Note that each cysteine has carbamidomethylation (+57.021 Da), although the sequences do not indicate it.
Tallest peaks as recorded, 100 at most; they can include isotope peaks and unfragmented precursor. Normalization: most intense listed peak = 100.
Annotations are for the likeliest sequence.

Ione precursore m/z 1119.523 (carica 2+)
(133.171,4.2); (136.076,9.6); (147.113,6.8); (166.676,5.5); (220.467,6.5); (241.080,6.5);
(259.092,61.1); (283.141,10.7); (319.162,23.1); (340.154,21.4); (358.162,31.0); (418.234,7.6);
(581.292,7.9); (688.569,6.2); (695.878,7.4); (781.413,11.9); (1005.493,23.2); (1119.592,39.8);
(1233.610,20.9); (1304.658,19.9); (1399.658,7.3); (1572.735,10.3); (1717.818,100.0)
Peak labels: 147.113 -> y_1, 319.162 -> y_3, 418.234 -> y_4, 581.292 -> y_5, 781.413 -> y_7, 1005.493 -> y_9, 1233.610 -> y_11, 1304.658 -> y_12, 1717.818 -> y_16, 259.092 -> b_2, 358.162 -> b_3, 241.080 -> b_2-H2O, 340.154 -> b_3-H2O, 283.141 -> internal PAN, 136.076 -> immonium Y
First choice: EEVYPANMADLSHSLYVGDK (prob. 0.99)
Monoisotopic mass: 2237.0310 Da
Intensity explained: 81%
Bonds covered: 11 of 19
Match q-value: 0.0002
Neutral mass: 2237.031 Da
Residues the ladder does not order: P5-M8, D10-L11, S12-H13, S14-L15, G18-D19

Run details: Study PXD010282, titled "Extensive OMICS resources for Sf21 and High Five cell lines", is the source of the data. The study covers Spodoptera frugiperda and Trichoplusia ni. Experimental condition: strain: High Five; material: cells; extract: tryptic peptides, high pH reversed-phase prefractionated; method: MaxQuant Andromeda peak list, HCD FTMS. The digestion used trypsin. The software merged each recognised isotope cluster into one peak at charge 1.